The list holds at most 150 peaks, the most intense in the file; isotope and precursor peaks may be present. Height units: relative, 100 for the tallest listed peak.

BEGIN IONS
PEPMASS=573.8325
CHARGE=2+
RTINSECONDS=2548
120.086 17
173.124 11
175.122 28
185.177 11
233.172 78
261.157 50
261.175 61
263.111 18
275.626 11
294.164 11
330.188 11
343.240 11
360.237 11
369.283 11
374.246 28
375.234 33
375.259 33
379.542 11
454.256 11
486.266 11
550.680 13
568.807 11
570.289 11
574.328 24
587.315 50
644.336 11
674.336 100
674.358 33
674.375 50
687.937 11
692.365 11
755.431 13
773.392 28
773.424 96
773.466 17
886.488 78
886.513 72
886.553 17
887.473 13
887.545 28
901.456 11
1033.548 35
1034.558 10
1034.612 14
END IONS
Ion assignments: y1 +R at 175.122, y3 +SL at 375.234, y5 +PD at 587.315, y5²⁺ at 294.164, y6 +S at 674.336, y7 +V at 773.424, y8 +L at 886.488, y9 +F at 1033.548, b2 +IF at 261.157, b3 +L at 374.246, y5-NH3 at 570.289, y7-H2O at 755.431, a2 at 233.172, y9 13C at 1034.558
Possible sequences:
  IFLVSPDSLR, 99%
Modified residues: none; Matched intensity: 51%; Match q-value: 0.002; Precursor neutral mass: 1145.650 Da

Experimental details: Species listed for the study: Arabidopsis thaliana and Zea mays. Cleavage enzyme: trypsin. Measurements were performed with TripleTOF 5600 as the instrument.